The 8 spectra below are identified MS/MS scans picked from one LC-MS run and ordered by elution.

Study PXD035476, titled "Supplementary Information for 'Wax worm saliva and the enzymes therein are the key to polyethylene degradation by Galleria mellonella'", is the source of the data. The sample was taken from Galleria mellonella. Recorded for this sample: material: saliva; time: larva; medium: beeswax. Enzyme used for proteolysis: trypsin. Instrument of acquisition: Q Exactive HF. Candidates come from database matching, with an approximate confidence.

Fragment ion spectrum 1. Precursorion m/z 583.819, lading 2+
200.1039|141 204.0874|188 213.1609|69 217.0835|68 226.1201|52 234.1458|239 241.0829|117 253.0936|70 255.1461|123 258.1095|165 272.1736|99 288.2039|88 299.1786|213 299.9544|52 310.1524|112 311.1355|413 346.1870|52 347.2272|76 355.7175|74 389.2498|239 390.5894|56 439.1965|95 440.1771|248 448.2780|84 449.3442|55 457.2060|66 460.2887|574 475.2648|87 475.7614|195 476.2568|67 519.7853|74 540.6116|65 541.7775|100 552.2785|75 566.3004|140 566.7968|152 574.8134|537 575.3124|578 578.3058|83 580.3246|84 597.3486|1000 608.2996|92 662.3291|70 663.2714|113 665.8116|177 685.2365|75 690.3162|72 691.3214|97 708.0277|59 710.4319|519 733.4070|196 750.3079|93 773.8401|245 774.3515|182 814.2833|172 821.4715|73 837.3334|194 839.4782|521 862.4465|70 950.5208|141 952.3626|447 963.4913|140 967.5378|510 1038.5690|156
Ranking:
- QAQEIHATLR [firm, 99%]
Mods: none | Matched intensity: 61%
Marked peaks:
200.1039|141 [b2] 204.0874|188 [unknown] 213.1609|69 [unknown] 217.0835|68 [unknown] 226.1201|52 [unknown] 234.1458|239 [unknown] 241.0829|117 [unknown] 253.0936|70 [unknown] 255.1461|123 [unknown] 258.1095|165 [int. QE] 272.1736|99 [unknown] 288.2039|88 [y2] 299.1786|213 [y5^2] 299.9544|52 [unknown] 310.1524|112 [b3-H2O] 311.1355|413 [b3-NH3] 346.1870|52 [unknown] 347.2272|76 [unknown] 355.7175|74 [y6^2] 389.2498|239 [y3] 390.5894|56 [unknown] 439.1965|95 [b4-H2O] 440.1771|248 [b4-NH3] 448.2780|84 [unknown] 449.3442|55 [unknown] 457.2060|66 [b4] 460.2887|574 [y4] 475.2648|87 [y8-H2O^2] 475.7614|195 [y8-NH3^2] 476.2568|67 [unknown] 519.7853|74 [y9^2] 540.6116|65 [unknown] 541.7775|100 [unknown] 552.2785|75 [b5-H2O] 566.3004|140 [unknown] 566.7968|152 [unknown] 574.8134|537 [precursor-H2O^2] 575.3124|578 [precursor-NH3^2] 578.3058|83 [unknown] 580.3246|84 [y5-NH3] 597.3486|1000 [y5] 608.2996|92 [unknown] 662.3291|70 [unknown] 663.2714|113 [unknown] 665.8116|177 [unknown] 685.2365|75 [unknown] 690.3162|72 [b6-NH3] 691.3214|97 [unknown] 708.0277|59 [unknown] 710.4319|519 [y6] 733.4070|196 [unknown] 750.3079|93 [unknown] 773.8401|245 [unknown] 774.3515|182 [unknown] 814.2833|172 [unknown] 821.4715|73 [y7-H2O] 837.3334|194 [unknown] 839.4782|521 [y7] 862.4465|70 [unknown] 950.5208|141 [y8-NH3] 952.3626|447 [unknown] 963.4913|140 [unknown] 967.5378|510 [y8] 1038.5690|156 [y9]

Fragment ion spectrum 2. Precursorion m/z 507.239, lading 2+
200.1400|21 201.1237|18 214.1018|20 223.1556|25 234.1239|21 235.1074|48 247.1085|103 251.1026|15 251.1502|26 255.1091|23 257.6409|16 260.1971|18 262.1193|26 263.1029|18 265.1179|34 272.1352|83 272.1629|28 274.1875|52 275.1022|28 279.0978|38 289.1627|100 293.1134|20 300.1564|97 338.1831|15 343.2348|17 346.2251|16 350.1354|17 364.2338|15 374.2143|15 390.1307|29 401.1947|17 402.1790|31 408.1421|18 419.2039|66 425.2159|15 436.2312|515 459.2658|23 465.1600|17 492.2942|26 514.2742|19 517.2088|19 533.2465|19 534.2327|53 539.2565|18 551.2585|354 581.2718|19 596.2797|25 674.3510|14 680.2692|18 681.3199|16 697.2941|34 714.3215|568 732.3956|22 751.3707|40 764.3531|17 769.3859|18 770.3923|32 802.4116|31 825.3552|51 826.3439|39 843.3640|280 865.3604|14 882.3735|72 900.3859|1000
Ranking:
- LGEYDFNR [firm, 99%]
Mods: none | Matched intensity: 82%
Marked peaks:
200.1400|21 [unknown] 201.1237|18 [unknown] 214.1018|20 [unknown] 223.1556|25 [unknown] 234.1239|21 [int. FN-CO] 235.1074|48 [int. DF-CO] 247.1085|103 [unknown] 251.1026|15 [int. YD-CO] 251.1502|26 [unknown] 255.1091|23 [unknown] 257.6409|16 [unknown] 260.1971|18 [unknown] 262.1193|26 [int. FN] 263.1029|18 [int. DF] 265.1179|34 [int. EY-CO] 272.1352|83 [y2-NH3] 272.1629|28 [a3] 274.1875|52 [unknown] 275.1022|28 [int. EY-H2O] 279.0978|38 [int. YD] 289.1627|100 [y2] 293.1134|20 [int. EY] 300.1564|97 [b3] 338.1831|15 [unknown] 343.2348|17 [unknown] 346.2251|16 [unknown] 350.1354|17 [int. GEY] 364.2338|15 [unknown] 374.2143|15 [unknown] 390.1307|29 [int. EYD-H2O] 401.1947|17 [unknown] 402.1790|31 [unknown] 408.1421|18 [int. EYD] 419.2039|66 [y3-NH3] 425.2159|15 [unknown] 436.2312|515 [y3] 459.2658|23 [unknown] 465.1600|17 [int. GEYD] 492.2942|26 [unknown] 514.2742|19 [unknown] 517.2088|19 [unknown] 533.2465|19 [y4-H2O] 534.2327|53 [y4-NH3] 539.2565|18 [unknown] 551.2585|354 [y4] 581.2718|19 [unknown] 596.2797|25 [unknown] 674.3510|14 [unknown] 680.2692|18 [unknown] 681.3199|16 [unknown] 697.2941|34 [y5-NH3] 714.3215|568 [y5] 732.3956|22 [unknown] 751.3707|40 [unknown] 764.3531|17 [unknown] 769.3859|18 [unknown] 770.3923|32 [unknown] 802.4116|31 [unknown] 825.3552|51 [y6-H2O] 826.3439|39 [y6-NH3] 843.3640|280 [y6] 865.3604|14 [unknown] 882.3735|72 [y7-H2O] 900.3859|1000 [y7]

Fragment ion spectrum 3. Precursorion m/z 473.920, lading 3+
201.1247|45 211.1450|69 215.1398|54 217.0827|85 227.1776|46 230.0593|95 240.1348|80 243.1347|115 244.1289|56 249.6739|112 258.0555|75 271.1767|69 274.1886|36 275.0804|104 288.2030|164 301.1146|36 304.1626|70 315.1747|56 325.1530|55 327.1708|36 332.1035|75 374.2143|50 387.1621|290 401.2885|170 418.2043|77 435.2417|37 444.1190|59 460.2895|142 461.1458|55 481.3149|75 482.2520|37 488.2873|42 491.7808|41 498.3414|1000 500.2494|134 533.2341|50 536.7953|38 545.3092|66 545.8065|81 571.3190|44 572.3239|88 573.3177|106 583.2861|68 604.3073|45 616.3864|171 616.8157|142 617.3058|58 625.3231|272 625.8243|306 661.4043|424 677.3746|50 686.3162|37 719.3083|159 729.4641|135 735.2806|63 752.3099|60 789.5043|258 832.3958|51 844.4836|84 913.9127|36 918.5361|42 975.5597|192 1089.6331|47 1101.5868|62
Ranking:
- GLC(cam)NGEKYPILR [firm, 99%]
Mods: carbamidomethylation on C3 | Matched intensity: 55%
Marked peaks:
201.1247|45 [unknown] 211.1450|69 [int. PI] 215.1398|54 [unknown] 217.0827|85 [unknown] 227.1776|46 [int. IL] 230.0593|95 [unknown] 240.1348|80 [unknown] 243.1347|115 [unknown] 244.1289|56 [unknown] 249.6739|112 [y4^2] 258.0555|75 [unknown] 271.1767|69 [y2-NH3] 274.1886|36 [unknown] 275.0804|104 [int. C(cam)N] 288.2030|164 [y2] 301.1146|36 [int. NGE] 304.1626|70 [unknown] 315.1747|56 [unknown] 325.1530|55 [unknown] 327.1708|36 [unknown] 332.1035|75 [int. C(cam)NG] 374.2143|50 [unknown] 387.1621|290 [unknown] 401.2885|170 [y3] 418.2043|77 [unknown] 435.2417|37 [unknown] 444.1190|59 [unknown] 460.2895|142 [unknown] 461.1458|55 [int. C(cam)NGE] 481.3149|75 [y4-NH3] 482.2520|37 [unknown] 488.2873|42 [y8^2] 491.7808|41 [unknown] 498.3414|1000 [y4] 500.2494|134 [unknown] 533.2341|50 [unknown] 536.7953|38 [y9-NH3^2] 545.3092|66 [y9^2] 545.8065|81 [y9^2+i] 571.3190|44 [unknown] 572.3239|88 [unknown] 573.3177|106 [unknown] 583.2861|68 [unknown] 604.3073|45 [unknown] 616.3864|171 [unknown] 616.8157|142 [y10-NH3^2] 617.3058|58 [unknown] 625.3231|272 [y10^2] 625.8243|306 [y10^2+i] 661.4043|424 [y5] 677.3746|50 [unknown] 686.3162|37 [unknown] 719.3083|159 [unknown] 729.4641|135 [unknown] 735.2806|63 [unknown] 752.3099|60 [unknown] 789.5043|258 [y6] 832.3958|51 [unknown] 844.4836|84 [unknown] 913.9127|36 [unknown] 918.5361|42 [y7] 975.5597|192 [y8] 1089.6331|47 [unknown] 1101.5868|62 [unknown]

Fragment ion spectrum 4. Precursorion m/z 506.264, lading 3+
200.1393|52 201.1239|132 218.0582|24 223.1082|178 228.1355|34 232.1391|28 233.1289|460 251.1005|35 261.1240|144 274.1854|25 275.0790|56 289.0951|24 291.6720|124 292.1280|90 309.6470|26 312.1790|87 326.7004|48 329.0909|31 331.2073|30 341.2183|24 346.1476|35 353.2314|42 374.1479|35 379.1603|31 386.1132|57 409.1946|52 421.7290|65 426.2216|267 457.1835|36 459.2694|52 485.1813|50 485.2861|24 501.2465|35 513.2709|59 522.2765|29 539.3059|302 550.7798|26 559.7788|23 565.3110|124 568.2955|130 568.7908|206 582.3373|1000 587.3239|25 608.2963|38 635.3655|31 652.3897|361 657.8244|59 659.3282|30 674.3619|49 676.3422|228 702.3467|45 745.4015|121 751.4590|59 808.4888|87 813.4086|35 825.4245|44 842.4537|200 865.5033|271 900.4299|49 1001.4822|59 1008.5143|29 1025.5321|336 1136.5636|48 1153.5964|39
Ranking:
- ISYQC(cam)GGVLINHR [firm, 99%]
Mods: carbamidomethylation on C5 | Matched intensity: 39%
Marked peaks:
200.1393|52 [unknown] 201.1239|132 [b2] 218.0582|24 [unknown] 223.1082|178 [unknown] 228.1355|34 [unknown] 232.1391|28 [unknown] 233.1289|460 [unknown] 251.1005|35 [unknown] 261.1240|144 [unknown] 274.1854|25 [unknown] 275.0790|56 [int. C(cam)GG] 289.0951|24 [unknown] 291.6720|124 [unknown] 292.1280|90 [unknown] 309.6470|26 [unknown] 312.1790|87 [y2] 326.7004|48 [y5^2] 329.0909|31 [unknown] 331.2073|30 [unknown] 341.2183|24 [int. LIN] 346.1476|35 [unknown] 353.2314|42 [unknown] 374.1479|35 [int. C(cam)GGV] 379.1603|31 [int. SYQ] 386.1132|57 [unknown] 409.1946|52 [y3-NH3] 421.7290|65 [unknown] 426.2216|267 [y3] 457.1835|36 [unknown] 459.2694|52 [unknown] 485.1813|50 [unknown] 485.2861|24 [unknown] 501.2465|35 [unknown] 513.2709|59 [y9^2] 522.2765|29 [y4-NH3] 539.3059|302 [y4] 550.7798|26 [unknown] 559.7788|23 [unknown] 565.3110|124 [unknown] 568.2955|130 [unknown] 568.7908|206 [y10-NH3^2] 582.3373|1000 [unknown] 587.3239|25 [unknown] 608.2963|38 [unknown] 635.3655|31 [y5-NH3] 652.3897|361 [y5] 657.8244|59 [unknown] 659.3282|30 [unknown] 674.3619|49 [unknown] 676.3422|228 [unknown] 702.3467|45 [y12^2] 745.4015|121 [unknown] 751.4590|59 [y6] 808.4888|87 [unknown] 813.4086|35 [unknown] 825.4245|44 [unknown] 842.4537|200 [unknown] 865.5033|271 [y8] 900.4299|49 [unknown] 1001.4822|59 [unknown] 1008.5143|29 [y9-NH3] 1025.5321|336 [y9] 1136.5636|48 [y10-NH3] 1153.5964|39 [y10]

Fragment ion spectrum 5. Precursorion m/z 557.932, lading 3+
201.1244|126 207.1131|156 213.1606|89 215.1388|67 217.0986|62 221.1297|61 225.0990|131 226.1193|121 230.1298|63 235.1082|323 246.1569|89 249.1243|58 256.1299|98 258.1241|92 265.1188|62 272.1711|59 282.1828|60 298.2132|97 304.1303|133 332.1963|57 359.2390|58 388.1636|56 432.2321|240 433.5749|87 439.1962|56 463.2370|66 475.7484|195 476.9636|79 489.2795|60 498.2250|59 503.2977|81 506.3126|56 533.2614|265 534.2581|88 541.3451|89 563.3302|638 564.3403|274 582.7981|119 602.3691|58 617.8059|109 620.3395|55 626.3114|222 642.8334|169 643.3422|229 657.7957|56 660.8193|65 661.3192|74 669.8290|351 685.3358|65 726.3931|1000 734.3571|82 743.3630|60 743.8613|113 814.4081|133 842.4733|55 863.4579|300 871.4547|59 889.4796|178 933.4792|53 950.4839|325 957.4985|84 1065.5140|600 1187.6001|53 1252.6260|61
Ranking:
- ADFSSVDSHYGFLAR [firm, 99%]
Mods: none | Matched intensity: 61%
Marked peaks:
201.1244|126 [unknown] 207.1131|156 [int. FS-CO] 213.1606|89 [unknown] 215.1388|67 [unknown] 217.0986|62 [int. FS-H2O] 221.1297|61 [unknown] 225.0990|131 [int. SH] 226.1193|121 [unknown] 230.1298|63 [unknown] 235.1082|323 [int. FS] 246.1569|89 [y2] 249.1243|58 [unknown] 256.1299|98 [unknown] 258.1241|92 [unknown] 265.1188|62 [unknown] 272.1711|59 [unknown] 282.1828|60 [unknown] 298.2132|97 [unknown] 304.1303|133 [unknown] 332.1963|57 [int. FLA] 359.2390|58 [y3] 388.1636|56 [int. SHY] 432.2321|240 [y7^2] 433.5749|87 [unknown] 439.1962|56 [int. VDSH] 463.2370|66 [unknown] 475.7484|195 [y8^2] 476.9636|79 [unknown] 489.2795|60 [y4-NH3] 498.2250|59 [unknown] 503.2977|81 [unknown] 506.3126|56 [y4] 533.2614|265 [y9^2] 534.2581|88 [unknown] 541.3451|89 [unknown] 563.3302|638 [y5] 564.3403|274 [unknown] 582.7981|119 [y10^2] 602.3691|58 [unknown] 617.8059|109 [unknown] 620.3395|55 [unknown] 626.3114|222 [y11^2] 642.8334|169 [unknown] 643.3422|229 [unknown] 657.7957|56 [unknown] 660.8193|65 [y12-H2O^2] 661.3192|74 [y12-NH3^2] 669.8290|351 [y12^2] 685.3358|65 [unknown] 726.3931|1000 [y6] 734.3571|82 [y13-H2O^2] 743.3630|60 [y13^2] 743.8613|113 [unknown] 814.4081|133 [unknown] 842.4733|55 [unknown] 863.4579|300 [y7] 871.4547|59 [unknown] 889.4796|178 [unknown] 933.4792|53 [unknown] 950.4839|325 [y8] 957.4985|84 [unknown] 1065.5140|600 [y9] 1187.6001|53 [unknown] 1252.6260|61 [unknown]

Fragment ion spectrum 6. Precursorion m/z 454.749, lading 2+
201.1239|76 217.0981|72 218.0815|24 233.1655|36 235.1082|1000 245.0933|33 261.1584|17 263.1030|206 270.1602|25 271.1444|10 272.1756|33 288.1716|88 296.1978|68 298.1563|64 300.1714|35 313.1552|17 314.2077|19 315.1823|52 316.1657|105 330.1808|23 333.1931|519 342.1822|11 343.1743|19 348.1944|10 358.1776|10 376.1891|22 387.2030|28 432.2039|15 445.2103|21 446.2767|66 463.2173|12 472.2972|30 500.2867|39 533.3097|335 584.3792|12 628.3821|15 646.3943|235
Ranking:
- DFISIWK [firm, 98%]
Mods: none | Matched intensity: 88%
Marked peaks:
201.1239|76 [int. IS] 217.0981|72 [unknown] 218.0815|24 [unknown] 233.1655|36 [int. FI-CO] 235.1082|1000 [a2] 245.0933|33 [b2-H2O] 261.1584|17 [int. FI] 263.1030|206 [b2] 270.1602|25 [unknown] 271.1444|10 [unknown] 272.1756|33 [int. IW-CO] 288.1716|88 [unknown] 296.1978|68 [int. ISI-H2O] 298.1563|64 [unknown] 300.1714|35 [int. IW] 313.1552|17 [unknown] 314.2077|19 [int. ISI] 315.1823|52 [y2-H2O] 316.1657|105 [y2-NH3] 330.1808|23 [unknown] 333.1931|519 [y2] 342.1822|11 [unknown] 343.1743|19 [unknown] 348.1944|10 [a3] 358.1776|10 [b3-H2O] 376.1891|22 [b3] 387.2030|28 [int. SIW] 432.2039|15 [unknown] 445.2103|21 [b4-H2O] 446.2767|66 [y3] 463.2173|12 [b4] 472.2972|30 [unknown] 500.2867|39 [int. ISIW] 533.3097|335 [y4] 584.3792|12 [unknown] 628.3821|15 [y5-H2O] 646.3943|235 [y5]

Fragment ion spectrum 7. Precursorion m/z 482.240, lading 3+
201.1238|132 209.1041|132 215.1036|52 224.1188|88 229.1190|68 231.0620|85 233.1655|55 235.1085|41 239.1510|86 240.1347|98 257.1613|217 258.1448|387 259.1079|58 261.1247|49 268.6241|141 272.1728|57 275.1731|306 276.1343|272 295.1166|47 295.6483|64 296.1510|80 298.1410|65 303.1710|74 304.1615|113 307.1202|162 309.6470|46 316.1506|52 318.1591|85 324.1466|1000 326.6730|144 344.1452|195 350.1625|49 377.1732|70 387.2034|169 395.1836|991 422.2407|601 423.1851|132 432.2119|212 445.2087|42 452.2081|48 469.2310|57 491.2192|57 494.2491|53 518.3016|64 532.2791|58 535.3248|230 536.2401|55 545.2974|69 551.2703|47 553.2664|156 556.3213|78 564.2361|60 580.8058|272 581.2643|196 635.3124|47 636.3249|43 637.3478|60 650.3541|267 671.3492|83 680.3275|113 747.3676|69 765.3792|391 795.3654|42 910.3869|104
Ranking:
- WHAWVDDLFQK [firm, 99%]
Mods: none | Matched intensity: 66%
Marked peaks:
201.1238|132 [int. DL-CO] 209.1041|132 [int. HA] 215.1036|52 [int. VD] 224.1188|88 [unknown] 229.1190|68 [int. DL] 231.0620|85 [int. DD] 233.1655|55 [unknown] 235.1085|41 [unknown] 239.1510|86 [unknown] 240.1347|98 [unknown] 257.1613|217 [y2-H2O] 258.1448|387 [y2-NH3] 259.1079|58 [unknown] 261.1247|49 [unknown] 268.6241|141 [unknown] 272.1728|57 [unknown] 275.1731|306 [y2] 276.1343|272 [int. FQ] 295.1166|47 [unknown] 295.6483|64 [unknown] 296.1510|80 [a2] 298.1410|65 [unknown] 303.1710|74 [unknown] 304.1615|113 [unknown] 307.1202|162 [unknown] 309.6470|46 [unknown] 316.1506|52 [unknown] 318.1591|85 [unknown] 324.1466|1000 [b2] 326.6730|144 [unknown] 344.1452|195 [int. DDL] 350.1625|49 [unknown] 377.1732|70 [b3-H2O] 387.2034|169 [unknown] 395.1836|991 [b3] 422.2407|601 [y3] 423.1851|132 [unknown] 432.2119|212 [unknown] 445.2087|42 [unknown] 452.2081|48 [unknown] 469.2310|57 [unknown] 491.2192|57 [unknown] 494.2491|53 [int. HAWV] 518.3016|64 [y4-NH3] 532.2791|58 [unknown] 535.3248|230 [y4] 536.2401|55 [unknown] 545.2974|69 [unknown] 551.2703|47 [unknown] 553.2664|156 [a4] 556.3213|78 [unknown] 564.2361|60 [unknown] 580.8058|272 [unknown] 581.2643|196 [b4] 635.3124|47 [unknown] 636.3249|43 [unknown] 637.3478|60 [unknown] 650.3541|267 [y5] 671.3492|83 [unknown] 680.3275|113 [b5] 747.3676|69 [y6-H2O] 765.3792|391 [y6] 795.3654|42 [b6] 910.3869|104 [b7]

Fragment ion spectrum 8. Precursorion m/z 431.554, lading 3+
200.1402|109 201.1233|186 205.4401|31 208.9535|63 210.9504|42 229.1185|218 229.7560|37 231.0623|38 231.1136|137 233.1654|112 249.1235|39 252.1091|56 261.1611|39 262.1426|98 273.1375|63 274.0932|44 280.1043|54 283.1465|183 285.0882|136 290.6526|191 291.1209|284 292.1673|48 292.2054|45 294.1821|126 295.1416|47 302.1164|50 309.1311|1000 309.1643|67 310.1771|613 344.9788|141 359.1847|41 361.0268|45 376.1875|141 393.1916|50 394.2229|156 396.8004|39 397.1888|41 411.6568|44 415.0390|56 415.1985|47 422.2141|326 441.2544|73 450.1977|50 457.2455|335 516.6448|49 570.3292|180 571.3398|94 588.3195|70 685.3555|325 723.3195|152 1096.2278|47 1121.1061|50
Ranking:
- GHNIWDLFYK [firm, 99%]
Mods: none | Matched intensity: 64%
Marked peaks:
200.1402|109 [unknown] 201.1233|186 [int. DL-CO] 205.4401|31 [unknown] 208.9535|63 [unknown] 210.9504|42 [unknown] 229.1185|218 [int. DL] 229.7560|37 [unknown] 231.0623|38 [unknown] 231.1136|137 [unknown] 233.1654|112 [int. LF-CO] 249.1235|39 [unknown] 252.1091|56 [int. HN] 261.1611|39 [int. LF] 262.1426|98 [unknown] 273.1375|63 [unknown] 274.0932|44 [unknown] 280.1043|54 [unknown] 283.1465|183 [unknown] 285.0882|136 [unknown] 290.6526|191 [unknown] 291.1209|284 [b3-H2O] 292.1673|48 [y2-H2O] 292.2054|45 [unknown] 294.1821|126 [unknown] 295.1416|47 [unknown] 302.1164|50 [int. WD] 309.1311|1000 [b3] 309.1643|67 [unknown] 310.1771|613 [y2] 344.9788|141 [unknown] 359.1847|41 [unknown] 361.0268|45 [unknown] 376.1875|141 [int. DLF] 393.1916|50 [unknown] 394.2229|156 [a4] 396.8004|39 [unknown] 397.1888|41 [unknown] 411.6568|44 [unknown] 415.0390|56 [unknown] 415.1985|47 [int. IWD] 422.2141|326 [b4] 441.2544|73 [unknown] 450.1977|50 [unknown] 457.2455|335 [y3] 516.6448|49 [unknown] 570.3292|180 [y4] 571.3398|94 [unknown] 588.3195|70 [unknown] 685.3555|325 [y5] 723.3195|152 [b6] 1096.2278|47 [unknown] 1121.1061|50 [unknown]